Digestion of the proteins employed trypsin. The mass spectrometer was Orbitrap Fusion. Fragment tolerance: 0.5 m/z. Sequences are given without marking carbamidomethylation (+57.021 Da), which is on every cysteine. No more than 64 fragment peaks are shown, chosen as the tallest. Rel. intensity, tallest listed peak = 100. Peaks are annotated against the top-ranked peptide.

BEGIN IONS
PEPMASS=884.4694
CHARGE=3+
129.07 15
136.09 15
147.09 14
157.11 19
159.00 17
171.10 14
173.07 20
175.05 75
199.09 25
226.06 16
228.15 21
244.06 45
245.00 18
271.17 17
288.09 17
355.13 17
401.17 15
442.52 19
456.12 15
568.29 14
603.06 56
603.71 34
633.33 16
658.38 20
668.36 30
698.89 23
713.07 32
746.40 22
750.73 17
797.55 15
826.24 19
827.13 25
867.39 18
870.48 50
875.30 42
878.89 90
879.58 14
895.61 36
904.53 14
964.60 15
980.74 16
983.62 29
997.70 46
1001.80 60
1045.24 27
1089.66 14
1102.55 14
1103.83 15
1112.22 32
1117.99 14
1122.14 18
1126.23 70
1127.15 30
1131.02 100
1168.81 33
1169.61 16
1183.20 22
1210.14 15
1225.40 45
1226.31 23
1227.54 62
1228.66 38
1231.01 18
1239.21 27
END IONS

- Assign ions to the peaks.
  {"878.89": "precursor-18^3", "175.05": "y1 or b2", "1126.23": "b21^2", "1227.54": "y10", "603.06": "y15^3", "997.70": "b19^2", "244.06": "b3-18", "1228.66": "y10 M+1", "713.07": "b14^2", "983.62": "y8", "1239.21": "y22^2 or b23^2", "658.38": "y5", "826.24": "y14^2 or b16-18^2", "157.11": "b2-18 or y1-18", "867.39": "y7-17", "288.09": "y2", "271.17": "y2-17", "633.33": "b7", "401.17": "y3", "797.55": "y13^2 or y21^3", "147.09": "a2"}

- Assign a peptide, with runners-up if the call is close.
  * SSSLGNSPDRGPLRPFVPEQELLR [almost certain, 99%]

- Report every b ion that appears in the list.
  b7, b14, b19 and b21.